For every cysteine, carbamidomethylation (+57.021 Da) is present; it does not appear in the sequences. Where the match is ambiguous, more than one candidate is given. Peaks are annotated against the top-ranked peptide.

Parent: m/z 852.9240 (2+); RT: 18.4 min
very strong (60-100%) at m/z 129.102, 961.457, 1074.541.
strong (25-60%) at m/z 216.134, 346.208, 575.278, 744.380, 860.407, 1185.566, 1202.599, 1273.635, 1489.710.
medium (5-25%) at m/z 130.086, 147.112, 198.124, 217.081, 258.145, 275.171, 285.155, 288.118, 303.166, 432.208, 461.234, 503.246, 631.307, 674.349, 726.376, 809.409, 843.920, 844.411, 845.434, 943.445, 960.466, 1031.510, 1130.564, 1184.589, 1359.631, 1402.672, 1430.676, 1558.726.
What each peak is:
mz,ion
147.112,y1
275.171,y2
346.208,y3
461.234,y4
575.278,y5
674.349,y6
860.407,y8
961.457,y9
1074.541,y10
1202.599,y11
1273.635,y12
1402.672,y13
1489.710,y14
809.409,y15++
216.134,b2
303.166,b3
432.208,b4
503.246,b5
631.307,b6
744.380,b7
845.434,b8
960.466,b9
1031.510,b10
1130.564,b11
1359.631,b13
1430.676,b14
1558.726,b15
129.102,y1-H2O
130.086,y1-NH3
258.145,y2-NH3
1184.589,y11-H2O
1185.566,y11-NH3
198.124,b2-H2O
285.155,b3-H2O
726.376,b7-H2O
943.445,b9-NH3
843.920,precursor-H2O++
844.411,precursor-NH3++
217.081,int(SE)
288.118,int(SEA)
Suggested sequence: SKSEAQLTDAVNDAQK
Estimated confidence: 0.99
Modifications: none; Molecular formula: C69H117N21O29; Theoretical neutral mass: 1703.8326 Da; Share of listed intensity explained: 100%; Cleavages seen: 15 of 15; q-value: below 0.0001; From protein: Uncharacterized protein (SMACR_04870, A0A8S8ZZJ3); Position in protein: 560-575; Organism: Sordaria macrospora

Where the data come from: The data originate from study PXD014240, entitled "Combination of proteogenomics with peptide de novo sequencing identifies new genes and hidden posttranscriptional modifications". Organism(s): Sordaria macrospora. Sample conditions: strain: R19027 (wild type); genotype: wild type; genome: PRJNA391581; material: mycelium; time: 7 days; medium: BMM liquid medium; method: trypsin digestion, pH 8. Protease used: trypsin.